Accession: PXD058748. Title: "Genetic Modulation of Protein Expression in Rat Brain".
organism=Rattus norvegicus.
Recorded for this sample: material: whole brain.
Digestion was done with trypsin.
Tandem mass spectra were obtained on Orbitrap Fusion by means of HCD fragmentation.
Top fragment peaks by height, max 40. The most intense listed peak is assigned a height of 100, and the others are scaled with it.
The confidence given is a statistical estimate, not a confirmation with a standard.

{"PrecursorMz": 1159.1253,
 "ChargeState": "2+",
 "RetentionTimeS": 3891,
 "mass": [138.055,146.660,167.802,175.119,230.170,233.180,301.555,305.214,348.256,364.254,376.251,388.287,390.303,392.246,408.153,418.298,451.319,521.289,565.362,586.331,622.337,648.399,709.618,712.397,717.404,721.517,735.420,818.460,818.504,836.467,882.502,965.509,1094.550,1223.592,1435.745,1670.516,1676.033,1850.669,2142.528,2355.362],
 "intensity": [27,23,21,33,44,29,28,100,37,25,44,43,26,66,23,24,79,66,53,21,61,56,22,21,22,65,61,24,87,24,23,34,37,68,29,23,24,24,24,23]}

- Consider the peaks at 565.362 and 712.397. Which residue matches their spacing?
  A gap of 147.035 fits methionine (M) with oxidation, residue mass 147.035.

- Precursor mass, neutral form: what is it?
  Evaluating 2 × (m/z − 1.00728) gives 2316.236 Da.

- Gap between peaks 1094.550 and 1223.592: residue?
  Observed difference: 129.042. Matching residue: glutamate (E). Residue mass: 129.043.

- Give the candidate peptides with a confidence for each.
  [+304.2071]-SETITEEELVGLM[+15.9949]NK[+304.2071]
Estimated probability: 99%
Next best: nothing close

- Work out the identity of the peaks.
  m/z 305.214: whole tag
m/z 364.254: a1
m/z 392.246: b1
m/z 451.319: y1
m/z 521.289: b2
m/z 565.362: y2
m/z 622.337: b3
m/z 648.399: y3-CH4SO
m/z 712.397: y3
m/z 717.404: b4-H2O
m/z 735.420: b4
m/z 818.460: b5-H2O
m/z 818.504: y5-CH4SO
m/z 836.467: b5
m/z 882.502: y5
m/z 965.509: b6
m/z 1094.550: b7
m/z 1223.592: b8
m/z 1435.745: b10

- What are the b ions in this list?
  b1, b2, b3, b4, b5, b6, b7, b8 and b10.

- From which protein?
  Carbonyl reductase [NADPH] 1 (Cbr1, P47727), residues 160 to 174 (shared; other genes: 3).